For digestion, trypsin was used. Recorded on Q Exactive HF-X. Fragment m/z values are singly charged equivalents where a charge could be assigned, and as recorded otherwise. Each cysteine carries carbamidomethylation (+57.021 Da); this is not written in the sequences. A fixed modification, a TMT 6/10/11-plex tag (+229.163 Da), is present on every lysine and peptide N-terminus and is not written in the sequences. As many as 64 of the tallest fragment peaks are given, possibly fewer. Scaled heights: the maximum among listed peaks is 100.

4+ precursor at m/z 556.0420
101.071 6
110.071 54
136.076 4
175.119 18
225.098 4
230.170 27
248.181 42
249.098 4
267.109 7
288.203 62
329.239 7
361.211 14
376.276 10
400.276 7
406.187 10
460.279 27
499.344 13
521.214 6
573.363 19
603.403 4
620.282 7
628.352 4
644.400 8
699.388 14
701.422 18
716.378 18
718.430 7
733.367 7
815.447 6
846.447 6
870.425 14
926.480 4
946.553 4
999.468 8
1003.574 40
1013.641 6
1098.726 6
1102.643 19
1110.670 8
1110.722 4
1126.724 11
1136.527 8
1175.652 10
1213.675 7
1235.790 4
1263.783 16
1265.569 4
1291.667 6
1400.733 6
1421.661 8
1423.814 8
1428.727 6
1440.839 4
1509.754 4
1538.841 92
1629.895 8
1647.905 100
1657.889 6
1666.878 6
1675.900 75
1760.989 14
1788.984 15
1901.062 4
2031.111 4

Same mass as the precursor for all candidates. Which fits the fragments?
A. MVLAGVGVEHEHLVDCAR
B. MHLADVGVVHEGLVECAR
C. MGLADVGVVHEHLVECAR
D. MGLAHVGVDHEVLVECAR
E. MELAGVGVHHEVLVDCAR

Candidate A.

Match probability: 0.99
Peak labels:
175.119 → y1
406.187 → y3
521.214 → y4
620.282 → y5
733.367 → y6
870.425 → y7
999.468 → y8
1136.527 → y9
1265.569 → y10
1421.661 → y12
361.211 → b1
460.279 → b2
573.363 → b3
644.400 → b4
701.422 → b5
110.071 → immonium H
230.170 → tag ion